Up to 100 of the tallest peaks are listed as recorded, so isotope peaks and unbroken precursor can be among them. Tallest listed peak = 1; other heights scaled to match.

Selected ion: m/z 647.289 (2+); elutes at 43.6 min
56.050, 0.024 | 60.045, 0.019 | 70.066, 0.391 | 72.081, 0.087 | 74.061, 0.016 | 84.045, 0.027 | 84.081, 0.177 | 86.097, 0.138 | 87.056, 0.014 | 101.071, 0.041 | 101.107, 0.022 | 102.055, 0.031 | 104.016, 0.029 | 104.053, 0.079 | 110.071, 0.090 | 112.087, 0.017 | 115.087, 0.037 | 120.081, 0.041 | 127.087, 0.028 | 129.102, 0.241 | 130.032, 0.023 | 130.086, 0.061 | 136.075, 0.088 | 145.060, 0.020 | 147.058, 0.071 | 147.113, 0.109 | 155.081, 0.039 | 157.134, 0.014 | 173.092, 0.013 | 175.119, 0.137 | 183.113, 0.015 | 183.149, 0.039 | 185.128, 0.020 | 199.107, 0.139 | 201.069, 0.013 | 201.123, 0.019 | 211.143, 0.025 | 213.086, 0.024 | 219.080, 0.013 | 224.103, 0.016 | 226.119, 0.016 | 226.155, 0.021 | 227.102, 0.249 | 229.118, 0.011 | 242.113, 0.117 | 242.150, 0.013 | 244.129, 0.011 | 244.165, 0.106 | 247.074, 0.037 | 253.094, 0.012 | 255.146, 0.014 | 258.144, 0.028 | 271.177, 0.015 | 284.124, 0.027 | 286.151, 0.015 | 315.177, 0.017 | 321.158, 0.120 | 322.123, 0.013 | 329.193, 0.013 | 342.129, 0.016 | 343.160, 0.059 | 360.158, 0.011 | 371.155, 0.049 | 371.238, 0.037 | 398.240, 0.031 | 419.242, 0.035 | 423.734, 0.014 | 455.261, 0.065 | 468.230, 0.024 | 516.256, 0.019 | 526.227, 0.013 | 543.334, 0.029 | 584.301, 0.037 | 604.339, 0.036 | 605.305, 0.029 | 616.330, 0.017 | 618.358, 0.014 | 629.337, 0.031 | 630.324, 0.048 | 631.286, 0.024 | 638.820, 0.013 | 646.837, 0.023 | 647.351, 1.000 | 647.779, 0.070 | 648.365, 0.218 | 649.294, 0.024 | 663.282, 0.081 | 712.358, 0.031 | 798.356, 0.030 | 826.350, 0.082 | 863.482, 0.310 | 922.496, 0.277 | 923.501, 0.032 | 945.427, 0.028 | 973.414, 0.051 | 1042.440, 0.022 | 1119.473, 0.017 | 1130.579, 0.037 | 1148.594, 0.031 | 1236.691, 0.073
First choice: (-17.03)-QREEHYFC(+71.04)K
Estimated probability: 0.95
Modifications: cyclisation to pyroglutamate on the N-terminus and propionamide on C8; Chemical formula: C57H80N16O17S; Explained intensity: 21%; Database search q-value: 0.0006; Protein match: ADP-ribose glycohydrolase MACROD1 (MACROD1, Q9BQ69); Organism: Homo sapiens; Measured neutral mass: 1292.563 Da; Residues whose order the peaks leave open: Q1-E4
Fragment assignments:
84.045  a1
84.081  imm. K-NH3
101.071  imm. Q
101.107  imm. K
102.055  imm. E
110.071  imm. H
112.087  imm. R-NH3
120.081  imm. F
129.102  y1-H2O
130.086  y1-NH3
136.075  imm. Y
147.113  y1
321.158  y2
468.230  y3
526.227  b4
631.286  y4
663.282  b5
798.356  a6
826.350  b6
973.414  b7
Probable second peptide in the scan: SGPEPLQEGPGPK/2 at m/z 646.83, with b2 145.060, b3 242.113, y2 244.165, b4 371.155, y4 398.240, y5 455.261, y6 584.301, y7 712.358, y9 922.496, y11 1148.594

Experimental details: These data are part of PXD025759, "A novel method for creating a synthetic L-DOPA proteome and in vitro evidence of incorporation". The biological source of the sample is Homo sapiens. Sample details: strain: SH-SY5Y; material: cell lysate tryptic digest (pooled, untreated cells); treatment: none (unconverted control digest); dose: none. The protease here was trypsin. Tandem mass spectra were obtained on Q Exactive.